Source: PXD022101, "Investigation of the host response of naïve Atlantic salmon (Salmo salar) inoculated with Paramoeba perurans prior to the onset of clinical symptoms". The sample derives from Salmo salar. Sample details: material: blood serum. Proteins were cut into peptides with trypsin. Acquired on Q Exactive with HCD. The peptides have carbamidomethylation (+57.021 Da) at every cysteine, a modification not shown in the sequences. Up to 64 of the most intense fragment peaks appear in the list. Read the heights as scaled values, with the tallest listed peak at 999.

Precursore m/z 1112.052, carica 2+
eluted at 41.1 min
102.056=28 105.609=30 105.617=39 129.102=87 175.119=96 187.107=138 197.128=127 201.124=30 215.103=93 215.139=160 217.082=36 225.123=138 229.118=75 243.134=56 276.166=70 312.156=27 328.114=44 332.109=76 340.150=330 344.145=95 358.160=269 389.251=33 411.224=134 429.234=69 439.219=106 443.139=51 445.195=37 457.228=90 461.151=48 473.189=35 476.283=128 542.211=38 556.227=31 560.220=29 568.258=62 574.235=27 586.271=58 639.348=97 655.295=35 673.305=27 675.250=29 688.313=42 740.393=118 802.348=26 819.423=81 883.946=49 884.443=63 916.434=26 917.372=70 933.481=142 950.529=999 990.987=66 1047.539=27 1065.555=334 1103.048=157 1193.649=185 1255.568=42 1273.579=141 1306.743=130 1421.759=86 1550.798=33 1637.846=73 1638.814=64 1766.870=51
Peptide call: EIDVESEDLKDPLTYSITR [99%]
Formula: C96H155N23O37 | Bond coverage: 17 of 18
Marked peaks: 102.056: a1 | 175.119: y1 | 187.107: internal DV-CO | 201.124: internal SI | 215.103: internal DV | 215.139: a2 | 217.082: internal ES | 225.123: b2-H2O | 229.118: internal ID | 243.134: b2 | 276.166: y2 | 332.109: internal SED | 340.150: b3-H2O | 344.145: internal DVE | 358.160: b3 | 389.251: y3 | 429.234: a4 | 439.219: b4-H2O | 445.195: internal VESE | 457.228: b4 | 461.151: internal ESED | 476.283: y4 | 568.258: b5-H2O | 586.271: b5 | 639.348: y5 | 655.295: b6-H2O | 673.305: b6 | 740.393: y6 | 802.348: b7 | 819.423: y14^2 | 883.946: y15^2 | 884.443: y15^2 isotope | 917.372: b8 | 933.481: y16^2 | 950.529: y8 | 990.987: y17^2 | 1047.539: y18^2 | 1065.555: y9 | 1103.048: precursor-H2O^2 | 1193.649: y10 | 1255.568: b11-H2O | 1273.579: b11 | 1306.743: y11 | 1421.759: y12 | 1550.798: y13 | 1637.846: y14 | 1766.870: y15